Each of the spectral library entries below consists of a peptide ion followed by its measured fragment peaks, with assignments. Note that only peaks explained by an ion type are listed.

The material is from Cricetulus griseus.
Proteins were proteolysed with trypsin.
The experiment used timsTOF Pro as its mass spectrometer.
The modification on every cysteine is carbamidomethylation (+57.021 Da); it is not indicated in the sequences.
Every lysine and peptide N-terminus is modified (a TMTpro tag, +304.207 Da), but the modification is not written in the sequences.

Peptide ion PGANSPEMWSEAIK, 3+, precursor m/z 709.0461
{159.092, 100} [W immonium]
{305.215, 7} [tag ion]
{451.321, 42} [y1+]
{459.291, 6} [b2+]
{530.322, 13} [b3+]
{564.402, 29} [y2+]
{635.438, 25} [y3+]
{644.365, 21} [b4+]
{703.408, 8} [a5+]
{713.400, 22} [b5-H2O+]
{731.398, 45} [b5+]
{764.485, 20} [y4+]
{851.512, 23} [y5+]
{929.499, 7} [a7+]
{957.493, 52} [b7+]
{1037.598, 4} [y6+]
{1060.536, 10} [a8+]
{1088.540, 16} [b8+]
{1256.583, 3} [b9-H2O+]
Estimated probability: 99%

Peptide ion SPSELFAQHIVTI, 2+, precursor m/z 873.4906
{110.072, 63} [H immonium]
{120.082, 60} [F immonium]
{350.219, 2} [HIV internal]
{392.247, 2} [b1+]
{582.360, 5} [y5+]
{705.371, 6} [b4+]
{710.422, 3} [y6+]
{818.455, 19} [b5+]
{937.533, 2} [a6+]
{965.526, 20} [b6+]
{1036.561, 17} [b7+]
{1136.629, 2} [a8+]
{1164.620, 21} [b8+]
{1284.663, 6} [b9-NH3+]
{1301.678, 72} [b9+]
{1386.774, 13} [a10+]
{1414.771, 55} [b10+]
{1485.832, 4} [a11+]
{1513.830, 51} [b11+]
{1596.876, 12} [b12-H2O+]
{1614.881, 15} [b12+]
{1745.972, 100} [parent+]
Estimated probability: 99%

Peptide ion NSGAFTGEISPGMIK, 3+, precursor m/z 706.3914
{120.082, 100} [F immonium]
{288.118, 5} [TGE internal]
{419.258, 9} [b1+]
{451.319, 38} [y1+]
{506.286, 7} [b2+]
{563.309, 25} [b3+]
{564.403, 30} [y2+]
{606.350, 14} [a4+]
{634.346, 75} [b4+]
{695.440, 18} [y3+]
{781.415, 44} [b5+]
{849.516, 56} [y5+]
{882.462, 12} [b6+]
{921.481, 8} [b7-H2O+]
{936.554, 15} [y6+]
{939.484, 12} [b7+]
{1040.528, 8} [a8+]
{1068.530, 40} [b8+]
{1181.616, 4} [b9+]
{1268.644, 4} [b10+]
Estimated probability: 99%

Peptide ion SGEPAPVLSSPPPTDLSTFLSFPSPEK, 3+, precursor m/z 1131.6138
{120.082, 2} [F immonium]
{227.104, 2} [EP internal]
{392.241, 2} [b1+]
{393.210, 4} [PPPT internal]
{504.786, 4} [y6++]
{578.309, 13} [b3+]
{621.321, 3} [PPPTDL internal]
{677.412, 14} [y3+]
{746.399, 21} [b5+]
{764.446, 6} [y4+]
{843.484, 2} [y5-H2O+]
{861.498, 100} [y5+]
{942.521, 11} [b7+]
{1008.569, 12} [y6+]
{1055.607, 14} [b8+]
{1074.073, 4} [y17-NH3++]
{1082.579, 8} [y17++]
{1095.598, 15} [y7+]
{1124.620, 2} [b9-H2O+]
{1125.607, 5} [parent-H2O+++]
{1142.631, 9} [b9+]
{1211.668, 10} [b10-H2O+]
{1229.671, 33} [b10+]
{1405.762, 1} [b12-H2O+]
{1543.840, 1} [y11+]
{1621.874, 2} [b14+]
{1831.981, 2} [b16-H2O+]
{1849.985, 7} [b16+]
{1937.011, 3} [b17+]
{2020.045, 4} [b18-H2O+]
{2067.104, 3} [y16+]
{2164.150, 70} [y17+]
{2167.129, 21} [b19-H2O+]
{2185.129, 4} [b19+]
{2298.199, 7} [b20+]
{2367.234, 3} [b21-H2O+]
{2385.255, 5} [b21+]
{2647.421, 1} [y22+]
Estimated probability: 99%